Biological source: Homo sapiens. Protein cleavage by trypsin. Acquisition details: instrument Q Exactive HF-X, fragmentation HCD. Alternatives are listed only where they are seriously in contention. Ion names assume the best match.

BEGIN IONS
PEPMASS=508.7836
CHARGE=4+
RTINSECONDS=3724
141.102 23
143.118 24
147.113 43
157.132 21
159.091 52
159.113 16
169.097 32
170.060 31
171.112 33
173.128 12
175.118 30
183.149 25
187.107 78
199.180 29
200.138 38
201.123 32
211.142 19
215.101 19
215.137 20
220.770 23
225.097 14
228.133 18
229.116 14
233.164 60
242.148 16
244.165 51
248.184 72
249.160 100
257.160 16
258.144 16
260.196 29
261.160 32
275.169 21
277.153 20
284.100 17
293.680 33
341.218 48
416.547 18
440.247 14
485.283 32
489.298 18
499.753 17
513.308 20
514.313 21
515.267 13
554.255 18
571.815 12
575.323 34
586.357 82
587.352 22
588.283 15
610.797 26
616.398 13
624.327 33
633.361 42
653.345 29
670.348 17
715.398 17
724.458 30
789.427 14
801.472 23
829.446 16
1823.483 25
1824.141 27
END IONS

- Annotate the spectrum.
  y1 +K = 147.11; y2 +Q = 275.17; y4 +TI = 489.30; y5 +P = 586.36; y5^2 = 293.68; b2 +YL = 277.15; b5 +SHS = 588.28; b9^2 = 554.26; b10^2 +L = 610.80; b13^3 +ILP = 515.27; y2-H2O = 257.16; y2-NH3 = 258.14; y6-H2O^2 = 341.22; a2 = 249.16; int. PTIQ = 440.25

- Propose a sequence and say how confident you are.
  1. YLSHSEFKDLILPTIQK (prob. 0.99)

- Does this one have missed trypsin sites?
  After K8; 1 in total.

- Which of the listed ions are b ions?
  b2, b5, b9, b10 and b13.

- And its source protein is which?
  Stalled ribosome sensor GCN1 (GCN1, Q92616), residues 252 to 268.